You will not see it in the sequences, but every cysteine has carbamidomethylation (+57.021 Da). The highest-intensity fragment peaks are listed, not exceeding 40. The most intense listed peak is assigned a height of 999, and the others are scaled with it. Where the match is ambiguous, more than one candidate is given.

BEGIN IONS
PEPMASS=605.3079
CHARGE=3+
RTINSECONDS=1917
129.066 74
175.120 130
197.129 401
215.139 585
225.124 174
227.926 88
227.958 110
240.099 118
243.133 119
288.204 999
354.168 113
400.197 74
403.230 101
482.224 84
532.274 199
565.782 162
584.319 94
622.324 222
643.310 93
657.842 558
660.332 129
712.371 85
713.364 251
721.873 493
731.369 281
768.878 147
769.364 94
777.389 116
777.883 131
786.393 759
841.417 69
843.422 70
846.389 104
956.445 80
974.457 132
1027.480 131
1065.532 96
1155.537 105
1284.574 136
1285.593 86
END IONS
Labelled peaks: 129.066 is int GA | 175.120 is y1 | 215.139 is a2 | 225.124 is b2-H2O | 243.133 is b2 | 288.204 is y2 | 354.168 is b3-H2O | 400.197 is int RGAD | 403.230 is y3 | 482.224 is b4-H2O | 532.274 is y4 | 565.782 is y10(2+) | 622.324 is y11(2+) | 643.310 is y5-NH3 | 657.842 is y12(2+) | 660.332 is y5 | 713.364 is y6-H2O | 721.873 is y13(2+) | 731.369 is y6 | 777.389 is y14-H2O(2+) | 777.883 is y14-NH3(2+) | 786.393 is y14(2+) | 846.389 is y7 | 956.445 is y9-H2O | 974.457 is y9 | 1065.532 is b10-H2O
Best candidate: ELEQAIRGADAQEDLR
ID confidence: 99%
Close rivals: none in contention
Calculated mass: 1812.8966 Da; Precursor mass error: +2.9 ppm; Share of listed intensity explained: 78%; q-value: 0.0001; Order not shown by the fragments: E1-L2, G8-A9

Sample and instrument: Species in the dataset: Mus musculus and Heterocephalus glaber. The sample: extract: in-gel tryptic digest. The proteins had been digested by trypsin. Instrument: Orbitrap Exploris 480, HCD.